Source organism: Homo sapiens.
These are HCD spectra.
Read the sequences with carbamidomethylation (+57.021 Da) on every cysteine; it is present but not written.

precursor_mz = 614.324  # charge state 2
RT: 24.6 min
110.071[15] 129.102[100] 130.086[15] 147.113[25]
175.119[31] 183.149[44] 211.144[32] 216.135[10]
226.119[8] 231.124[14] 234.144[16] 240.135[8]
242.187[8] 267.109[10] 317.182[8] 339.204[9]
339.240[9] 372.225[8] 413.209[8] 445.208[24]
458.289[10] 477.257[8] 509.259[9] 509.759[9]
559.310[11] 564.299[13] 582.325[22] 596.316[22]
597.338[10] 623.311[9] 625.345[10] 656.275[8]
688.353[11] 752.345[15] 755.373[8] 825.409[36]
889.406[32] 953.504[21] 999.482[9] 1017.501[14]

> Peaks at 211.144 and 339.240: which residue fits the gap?
The observed gap, 128.096, agrees with the residue mass of lysine (K), 128.095.

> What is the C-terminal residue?
K (lysine).

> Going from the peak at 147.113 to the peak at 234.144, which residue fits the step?
The separation is 87.031, consistent with serine (S) at residue mass 87.032.

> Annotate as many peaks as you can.
110.071 is imm H; 129.102 is y1-H2O; 130.086 is y1-NH3; 147.113 is y1; 183.149 is a2; 211.144 is b2; 216.135 is y2-H2O; 234.144 is y2; 242.187 is int. LK; 267.109 is int. HE; 317.182 is y3-CH4SO; 339.240 is b3; 413.209 is y7-CH4SO++; 445.208 is y7++; 458.289 is b4-H2O; 477.257 is y8-CH4SO++; 509.259 is y8++; 509.759 is y8++ M+1; 559.310 is y5-CH4SO; 582.325 is precursor-CH4SO++; 623.311 is y5; 688.353 is y6-CH4SO; 752.345 is y6; 825.409 is y7-CH4SO; 889.406 is y7; 953.504 is y8-CH4SO; 999.482 is y8-H2O; 1017.501 is y8

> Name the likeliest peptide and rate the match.
PLKHELEM(ox)SK (prob. 0.99)